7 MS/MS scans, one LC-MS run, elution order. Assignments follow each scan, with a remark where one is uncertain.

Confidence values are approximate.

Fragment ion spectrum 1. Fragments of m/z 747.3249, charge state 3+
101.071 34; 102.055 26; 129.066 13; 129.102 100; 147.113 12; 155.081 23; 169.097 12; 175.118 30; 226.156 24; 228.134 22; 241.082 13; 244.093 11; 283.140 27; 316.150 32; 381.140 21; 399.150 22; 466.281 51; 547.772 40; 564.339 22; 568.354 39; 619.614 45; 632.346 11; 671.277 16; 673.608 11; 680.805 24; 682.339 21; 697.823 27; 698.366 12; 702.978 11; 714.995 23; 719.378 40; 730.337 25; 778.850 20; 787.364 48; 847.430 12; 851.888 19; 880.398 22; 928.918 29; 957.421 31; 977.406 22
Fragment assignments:
* 129.102 = y(1)-H2O
* 787.364 = y(14)-H3PO4^2
* 719.378 = y(6)
* 101.071 = imm. Q
* 957.421 = y(18)-H3PO4^2
* 928.918 = y(17)-H3PO4^2
* 102.055 = imm. E
* 730.337 = y(13)-H3PO4^2
* 680.805 = y(12)-H3PO4^2
* 880.398 = y(16)-H3PO4^2
* 228.134 = b(2)
* 851.888 = y(15)-H3PO4^2
* 671.277 = y(18)^3
* 847.430 = y(7)
* 147.113 = y(1)
* 632.346 = y(5)
Candidate: LNGPGENVS(ph)EDEAQSSNQRK with an M+1 precursor (90%); alternatively LN(deam)GPGENVS(ph)EDEAQSSNQRK (5%)
Either deamidation, or the instrument picked a heavier isotope.
Calculated mass: 2237.9550 Da | Taxon: Homo sapiens

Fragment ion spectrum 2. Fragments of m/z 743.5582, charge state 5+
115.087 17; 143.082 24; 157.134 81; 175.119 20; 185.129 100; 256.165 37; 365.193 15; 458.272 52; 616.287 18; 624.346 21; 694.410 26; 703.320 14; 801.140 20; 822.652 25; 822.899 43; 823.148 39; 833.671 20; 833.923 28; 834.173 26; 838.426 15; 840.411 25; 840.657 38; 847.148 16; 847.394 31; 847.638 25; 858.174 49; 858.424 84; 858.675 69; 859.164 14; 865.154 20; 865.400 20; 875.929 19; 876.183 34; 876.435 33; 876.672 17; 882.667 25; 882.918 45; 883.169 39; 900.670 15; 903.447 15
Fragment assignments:
* 185.129 = b(2)
* 157.134 = a(2)
* 458.272 = y(4)
* 256.165 = b(3)
* 624.346 = y(6)-H3PO4
* 175.119 = y(1)
Candidate: IAAASSDLYLRPGSEQPGRPGSHGYVRS(ph)PS(ph)PSVR with an M+2 precursor (35%); alternatively IAAASSDLYLRPGSEQPGRPGS(ph)HGYVRSPS(ph)PSVR with an M+2 precursor (15%)
The doubt is over which residue is modified.

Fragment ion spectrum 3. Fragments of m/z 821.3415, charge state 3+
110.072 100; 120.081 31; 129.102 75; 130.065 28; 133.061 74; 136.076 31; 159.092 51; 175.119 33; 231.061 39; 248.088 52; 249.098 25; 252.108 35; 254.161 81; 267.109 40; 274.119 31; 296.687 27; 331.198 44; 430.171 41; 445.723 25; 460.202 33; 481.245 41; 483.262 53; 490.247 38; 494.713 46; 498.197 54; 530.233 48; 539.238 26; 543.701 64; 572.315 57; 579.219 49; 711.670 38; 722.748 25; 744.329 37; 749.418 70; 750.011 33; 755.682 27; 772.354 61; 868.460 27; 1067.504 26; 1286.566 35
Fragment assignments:
* 110.072 = imm. H
* 254.161 = b(2)
* 133.061 = y(1)
* 543.701 = b(8)-H2O^2
* 248.088 = y(2)
* 159.092 = imm. W
* 579.219 = b(9)-H2O^2
* 231.061 = y(2)-NH3
* 1286.566 = y(11)
* 460.202 = b(7)-H3PO4^2
* 296.687 = b(5)-H3PO4^2
* 539.238 = b(9)-H3PO4^2
Candidate: RPRLS(ph)S(ph)C(cam)SAPTETHSLSWDN with an M+1 precursor (70%); alternatively RPRLS(ph)SC(cam)S(ph)APTETHSLSWDN with an M+1 precursor (15%)
The doubt is over which residue is modified.
Taxon: Homo sapiens

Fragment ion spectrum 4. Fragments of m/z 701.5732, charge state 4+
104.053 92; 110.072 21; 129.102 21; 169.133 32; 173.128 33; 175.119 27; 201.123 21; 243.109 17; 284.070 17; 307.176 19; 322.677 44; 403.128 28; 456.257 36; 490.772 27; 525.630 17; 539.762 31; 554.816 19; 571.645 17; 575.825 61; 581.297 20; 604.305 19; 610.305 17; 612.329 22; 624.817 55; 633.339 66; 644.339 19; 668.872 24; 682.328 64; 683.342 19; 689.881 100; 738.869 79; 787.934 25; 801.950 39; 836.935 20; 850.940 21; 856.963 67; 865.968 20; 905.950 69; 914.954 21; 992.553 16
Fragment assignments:
* 689.881 = y(12)-H3PO4^2
* 104.053 = imm. M
* 738.869 = y(12)^2
* 633.339 = y(11)-H3PO4^2
* 682.328 = y(11)^2
* 575.825 = y(10)-H3PO4^2
* 624.817 = y(10)^2
* 322.677 = y(5)^2
* 173.128 = internal SI-CO
* 539.762 = y(8)^2
* 490.772 = y(8)-H3PO4^2
* 175.119 = y(1)
* 201.123 = internal SI
* 914.954 = y(16)-H3PO4^2
* 836.935 = y(14)^2
* 243.109 = internal NQ
Candidate: AGMSSNQSISS(ph)PVLDAVPRT(ph)PSRER with an M+1 precursor (65%); alternatively AGMSSNQSIS(ph)SPVLDAVPRT(ph)PSRER with an M+1 precursor (10%)
The doubt is over which residue is modified.

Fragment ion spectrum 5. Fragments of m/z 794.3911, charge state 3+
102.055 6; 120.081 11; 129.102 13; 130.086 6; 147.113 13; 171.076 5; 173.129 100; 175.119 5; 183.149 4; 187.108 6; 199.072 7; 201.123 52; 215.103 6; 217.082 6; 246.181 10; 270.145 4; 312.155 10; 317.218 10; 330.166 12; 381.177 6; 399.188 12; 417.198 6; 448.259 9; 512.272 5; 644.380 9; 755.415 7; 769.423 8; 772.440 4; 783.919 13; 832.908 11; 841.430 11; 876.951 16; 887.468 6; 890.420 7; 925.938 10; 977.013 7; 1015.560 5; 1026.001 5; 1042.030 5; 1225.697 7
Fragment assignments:
* 173.129 = a(2)
* 201.123 = b(2)
* 876.951 = y(18)-H3PO4^2
* 147.113 = y(1)
* 783.919 = y(16)-H3PO4^2
* 129.102 = y(1)-H2O
* 399.188 = b(4)-H2O
* 330.166 = b(3)
* 832.908 = y(16)^2
* 841.430 = y(17)-H3PO4^2
* 925.938 = y(18)^2
* 246.181 = y(2)
* 312.155 = b(3)-H2O
* 317.218 = y(3)
* 644.380 = y(6)
* 448.259 = y(4)
* 199.072 = internal ES-H2O
* 755.415 = y(7)-NH3
* 890.420 = y(17)^2
* 1225.697 = y(11)
* 977.013 = y(20)-H3PO4^2
* 102.055 = imm. E
* 887.468 = y(8)
* 217.082 = internal ES
* 417.198 = b(4)
* 130.086 = y(1)-NH3
* 1026.001 = y(20)^2
* 512.272 = b(5)-H2O
* 1015.560 = y(9)
* 772.440 = y(7)
Candidate: SLESLADGGSAS(ph)PIKDQPVMAVK with an M+1 precursor (80%); alternatively SLESLADGGS(ph)ASPIKDQPVMAVK with an M+1 precursor (20%)
The doubt is over which residue is modified.
Taxon: Homo sapiens

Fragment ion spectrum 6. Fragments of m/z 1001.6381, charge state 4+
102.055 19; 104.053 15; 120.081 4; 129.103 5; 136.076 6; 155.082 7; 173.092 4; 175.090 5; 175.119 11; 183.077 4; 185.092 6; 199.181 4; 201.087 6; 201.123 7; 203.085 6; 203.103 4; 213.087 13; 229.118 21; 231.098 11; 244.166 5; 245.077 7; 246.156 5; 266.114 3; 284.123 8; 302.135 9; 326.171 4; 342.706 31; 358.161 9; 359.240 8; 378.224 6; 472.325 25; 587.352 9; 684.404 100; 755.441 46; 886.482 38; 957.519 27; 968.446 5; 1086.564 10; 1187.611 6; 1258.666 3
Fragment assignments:
* 684.404 = y(6)
* 755.441 = y(7)
* 886.482 = y(8)
* 342.706 = y(6)^2
* 957.519 = y(9)
* 472.325 = y(4)
* 229.118 = b(2)
* 102.055 = imm. E
* 104.053 = imm. M
* 213.087 = internal PD
* 175.119 = y(1)
* 231.098 = internal TE
* 1086.564 = y(10)
* 302.135 = internal TEA
* 587.352 = y(5)
* 358.161 = b(3)
* 359.240 = y(3)
* 284.123 = internal APD
* 245.077 = internal DE
* 155.082 = internal AT-H2O
* 201.123 = a(2)
* 136.076 = imm. Y
* 1187.611 = y(11)
* 201.087 = internal EA
* 185.092 = internal PS
* 378.224 = y(7)^2
* 203.085 = internal AM
* 246.156 = y(2)
* 175.090 = internal AM-CO
* 173.092 = internal AT
* 326.171 = internal PDI
* 183.077 = internal EA-H2O
* 203.103 = internal TE-CO
Candidate: IDEPST(ph)PYHS(ph)MMGDDEDAC(cam)SDTEATEAMAPDILAR with an M+2 precursor (20%); alternatively IDEPS(ph)T(ph)PYHSMMGDDEDAC(cam)SDTEATEAMAPDILAR with an M+2 precursor (15%); alternatively IDEPST(ph)PYHSMMGDDEDAC(cam)S(ph)DTEATEAMAPDILAR with an M+2 precursor (10%); alternatively IDEPS(ph)TPYHS(ph)MMGDDEDAC(cam)SDTEATEAMAPDILAR with an M+2 precursor (10%)
The doubt is over which residue is modified.

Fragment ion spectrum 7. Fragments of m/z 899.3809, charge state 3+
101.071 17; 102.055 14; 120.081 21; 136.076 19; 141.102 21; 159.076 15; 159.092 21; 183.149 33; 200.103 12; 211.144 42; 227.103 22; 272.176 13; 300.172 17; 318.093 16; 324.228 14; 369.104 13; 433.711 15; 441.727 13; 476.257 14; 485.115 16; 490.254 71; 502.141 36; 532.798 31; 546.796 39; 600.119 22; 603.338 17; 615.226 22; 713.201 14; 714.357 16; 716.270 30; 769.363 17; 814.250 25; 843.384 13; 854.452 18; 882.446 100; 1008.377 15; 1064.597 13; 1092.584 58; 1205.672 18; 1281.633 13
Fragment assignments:
* 882.446 = b(7)
* 490.254 = b(8)^2
* 1092.584 = b(9)
* 211.144 = internal PL
* 546.796 = b(9)^2
* 183.149 = internal PL-CO
* 814.250 = y(7)-H3PO4
* 600.119 = y(5)-H3PO4
* 227.103 = internal EP
* 159.092 = imm. W
* 136.076 = imm. Y
* 1205.672 = b(10)
* 854.452 = a(7)
* 603.338 = b(10)^2
* 300.172 = b(2)
* 101.071 = imm. Q
* 318.093 = y(3)-H3PO4
* 714.357 = b(5)
* 159.076 = internal SA
* 102.055 = imm. E
* 324.228 = internal PLL
* 713.201 = y(6)-H3PO4
* 1064.597 = a(9)
* 441.727 = b(7)^2
* 272.176 = a(2)
* 200.103 = internal AQ
Candidate: IWEREPAPLLSAQYETLS(ph)DS(ph)DD with an M+1 precursor (85%)
Calculated mass: 2694.1139 Da | Taxon: Homo sapiens

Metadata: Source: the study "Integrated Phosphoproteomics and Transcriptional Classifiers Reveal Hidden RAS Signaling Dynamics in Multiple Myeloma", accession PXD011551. Derived from Homo sapiens. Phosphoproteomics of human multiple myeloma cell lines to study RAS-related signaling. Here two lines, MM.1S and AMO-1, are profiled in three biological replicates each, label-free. Experimental condition: health: multiple myeloma; strain: MM.1S; extract: phosphopeptide enrichment (Fe3+-IMAC). Digestion was done with trypsin. For these measurements the instrument was Q Exactive Plus and fragmentation was done by HCD.